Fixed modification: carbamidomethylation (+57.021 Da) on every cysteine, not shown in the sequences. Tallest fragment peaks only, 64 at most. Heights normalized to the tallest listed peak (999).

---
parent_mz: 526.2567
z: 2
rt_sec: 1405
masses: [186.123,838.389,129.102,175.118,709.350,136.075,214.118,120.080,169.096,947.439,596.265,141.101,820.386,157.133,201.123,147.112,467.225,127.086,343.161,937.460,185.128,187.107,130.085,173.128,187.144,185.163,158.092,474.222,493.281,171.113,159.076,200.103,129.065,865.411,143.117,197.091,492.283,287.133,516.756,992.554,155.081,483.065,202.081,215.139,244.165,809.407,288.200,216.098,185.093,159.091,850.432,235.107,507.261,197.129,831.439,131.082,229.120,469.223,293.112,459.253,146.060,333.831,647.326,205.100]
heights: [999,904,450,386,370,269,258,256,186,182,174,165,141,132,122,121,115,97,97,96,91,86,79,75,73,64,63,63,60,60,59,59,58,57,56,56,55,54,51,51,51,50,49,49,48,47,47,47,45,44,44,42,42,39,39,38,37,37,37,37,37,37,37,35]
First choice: NVELEYER (90%)
PTMs: none | Monoisotopic mass: 1050.4982 Da | Precursor error: +0.6 ppm
Ions assigned: 186.123 is a(2) | 838.389 is y(6) | 175.118 is y(1) | 709.350 is y(5) | 136.075 is imm. Y | 214.118 is b(2) | 596.265 is y(4) | 820.386 is y(6)-H2O | 201.123 is internal-VE-CO | 467.225 is y(3) | 343.161 is b(3) | 937.460 is y(7) | 158.092 is y(1)-NH3 | 197.091 is b(2)-NH3 | 287.133 is y(2)-NH3 | 229.120 is internal-VE | 293.112 is internal-EY

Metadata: Conditions of this sample: material: tomb wall material. Proteins were subjected to digestion with trypsin. Mass spectrometer used: Orbitrap Exploris 480.